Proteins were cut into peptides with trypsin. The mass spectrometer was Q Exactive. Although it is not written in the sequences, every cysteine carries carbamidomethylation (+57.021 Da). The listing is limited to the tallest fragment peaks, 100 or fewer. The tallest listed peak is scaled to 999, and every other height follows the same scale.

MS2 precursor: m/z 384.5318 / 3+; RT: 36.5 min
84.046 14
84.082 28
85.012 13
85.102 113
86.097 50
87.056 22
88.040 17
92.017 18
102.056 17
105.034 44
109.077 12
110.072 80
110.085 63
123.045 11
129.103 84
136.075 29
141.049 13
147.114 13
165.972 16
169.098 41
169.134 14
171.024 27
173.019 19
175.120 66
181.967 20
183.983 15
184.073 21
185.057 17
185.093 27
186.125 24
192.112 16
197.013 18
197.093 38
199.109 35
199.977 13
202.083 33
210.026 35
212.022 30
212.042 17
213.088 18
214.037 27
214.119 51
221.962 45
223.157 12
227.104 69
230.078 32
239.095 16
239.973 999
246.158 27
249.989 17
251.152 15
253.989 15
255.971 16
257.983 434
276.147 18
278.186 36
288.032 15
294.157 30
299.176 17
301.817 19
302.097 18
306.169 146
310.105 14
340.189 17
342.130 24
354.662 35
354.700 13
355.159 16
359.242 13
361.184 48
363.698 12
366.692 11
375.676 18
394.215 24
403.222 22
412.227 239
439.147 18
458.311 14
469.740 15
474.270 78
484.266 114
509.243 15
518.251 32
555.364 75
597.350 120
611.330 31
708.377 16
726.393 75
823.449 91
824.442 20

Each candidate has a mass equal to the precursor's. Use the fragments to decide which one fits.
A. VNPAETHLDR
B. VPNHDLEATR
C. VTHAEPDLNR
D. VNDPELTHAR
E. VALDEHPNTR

D, VNDPELTHAR.

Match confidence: 99%
Ions assigned: 412.227 -> y7^2; 597.350 -> y5; 484.266 -> y4; 823.449 -> y7; 110.072 -> immonium H; 726.393 -> y6; 175.120 -> y1; 214.119 -> b2; 86.097 -> immonium L/I; 197.093 -> b2-NH3; 518.251 -> y9-NH3^2; 246.158 -> y2; 342.130 -> int DPE; 186.125 -> a2; 87.056 -> immonium N; 403.222 -> y7-H2O^2; 102.056 -> immonium E; 340.189 -> int PEL; 299.176 -> y5^2; 88.040 -> immonium D; 708.377 -> y6-H2O; 192.112 -> y3^2; 469.740 -> y8^2; 84.046 -> immonium E-H2O; 363.698 -> y6^2